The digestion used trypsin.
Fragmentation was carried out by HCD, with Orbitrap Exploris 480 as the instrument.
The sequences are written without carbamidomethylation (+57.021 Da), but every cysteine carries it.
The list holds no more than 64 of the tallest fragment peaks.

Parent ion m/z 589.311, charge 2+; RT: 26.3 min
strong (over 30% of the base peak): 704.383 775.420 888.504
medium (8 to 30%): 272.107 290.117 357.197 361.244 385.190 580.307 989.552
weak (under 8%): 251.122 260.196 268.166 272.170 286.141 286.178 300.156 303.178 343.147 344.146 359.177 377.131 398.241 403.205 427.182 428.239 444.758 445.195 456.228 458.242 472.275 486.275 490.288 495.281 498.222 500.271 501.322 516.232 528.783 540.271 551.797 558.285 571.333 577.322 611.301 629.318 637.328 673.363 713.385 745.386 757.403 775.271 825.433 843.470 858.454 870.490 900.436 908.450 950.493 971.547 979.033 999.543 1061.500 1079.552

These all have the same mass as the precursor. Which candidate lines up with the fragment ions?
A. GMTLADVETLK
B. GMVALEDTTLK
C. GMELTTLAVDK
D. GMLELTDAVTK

It is A, GMTLADVETLK. Matches (b and y ions) = 11 for A, 6 for B, 2 for C and 2 for D.

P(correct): 99%
Peaks accounted for:
y2 260.196
y3 361.244
y4 490.288
y6 704.383
y7 775.420
y8 888.504
y8(2+) 444.758
y9 989.552
y9(2+) 495.281
b3 290.117
b4 403.205
y4-H2O 472.275
y5-H2O(2+) 286.178
y7-H2O 757.403
y8-H2O 870.490
y9-H2O 971.547
y9-H2O(2+) 486.275
y10-H2O(2+) 551.797
b3-H2O 272.107
b4-H2O 385.190
b5-H2O 456.228
prec-H2O(2+) 580.307
internal-ADV 286.141
internal-LAD 300.156
internal-DVE 344.146
internal-DVET 445.195